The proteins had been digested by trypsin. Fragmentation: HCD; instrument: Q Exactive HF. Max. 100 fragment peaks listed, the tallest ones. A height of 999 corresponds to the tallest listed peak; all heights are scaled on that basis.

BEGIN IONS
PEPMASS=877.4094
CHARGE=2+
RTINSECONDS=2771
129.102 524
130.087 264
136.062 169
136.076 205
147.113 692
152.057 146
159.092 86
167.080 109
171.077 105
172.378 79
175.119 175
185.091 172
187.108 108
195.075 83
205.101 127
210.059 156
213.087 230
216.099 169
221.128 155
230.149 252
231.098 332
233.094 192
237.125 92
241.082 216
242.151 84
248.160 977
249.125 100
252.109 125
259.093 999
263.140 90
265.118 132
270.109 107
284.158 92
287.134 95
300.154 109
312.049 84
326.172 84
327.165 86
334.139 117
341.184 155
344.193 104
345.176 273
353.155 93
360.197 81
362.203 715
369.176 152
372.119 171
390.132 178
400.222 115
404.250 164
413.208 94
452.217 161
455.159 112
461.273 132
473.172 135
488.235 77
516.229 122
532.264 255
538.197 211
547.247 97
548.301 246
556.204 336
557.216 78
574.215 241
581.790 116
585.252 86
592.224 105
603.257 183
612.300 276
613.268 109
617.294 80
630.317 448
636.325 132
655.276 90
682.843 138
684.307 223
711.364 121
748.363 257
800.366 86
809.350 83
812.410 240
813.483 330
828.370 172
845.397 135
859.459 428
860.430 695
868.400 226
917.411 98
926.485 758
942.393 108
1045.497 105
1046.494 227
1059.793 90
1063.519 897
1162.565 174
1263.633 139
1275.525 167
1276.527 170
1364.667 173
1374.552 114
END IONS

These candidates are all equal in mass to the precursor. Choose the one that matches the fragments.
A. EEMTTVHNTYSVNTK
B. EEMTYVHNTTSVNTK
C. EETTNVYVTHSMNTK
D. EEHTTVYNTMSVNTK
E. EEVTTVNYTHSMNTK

Option A.

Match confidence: 99%
Assignments: [(259.093, "b2"), (248.160, "y2"), (1063.519, "y9"), (362.203, "y3"), (147.113, "y1"), (129.102, "y1-H2O"), (231.098, "a2"), (345.176, "y3-NH3"), (130.087, "y1-NH3"), (748.363, "y13++"), (532.264, "y9++"), (230.149, "y2-H2O"), (548.301, "y5"), (574.215, "b5-H2O"), (812.410, "y7"), (1046.494, "y9-NH3"), (868.400, "prec-H2O++"), (241.082, "b2-H2O"), (136.076, "immonium Y"), (233.094, "MT internal"), (390.132, "b3"), (1162.565, "y10"), (1364.667, "y12"), (828.370, "b7"), (372.119, "b3-H2O"), (1276.527, "b11-NH3"), (216.099, "NT internal"), (1275.525, "b11-H2O"), (1263.633, "y11"), (682.843, "y12++"), (473.172, "b4-H2O"), (461.273, "y4"), (265.118, "TY internal"), (205.101, "MT-CO internal"), (252.109, "HN internal"), (711.364, "y6"), (581.790, "y10++"), (187.108, "SV internal"), (942.393, "b8"), (1045.497, "y9-H2O"), (592.224, "b5"), (344.193, "y3-H2O"), (353.155, "HNT internal"), (237.125, "TY-CO internal")]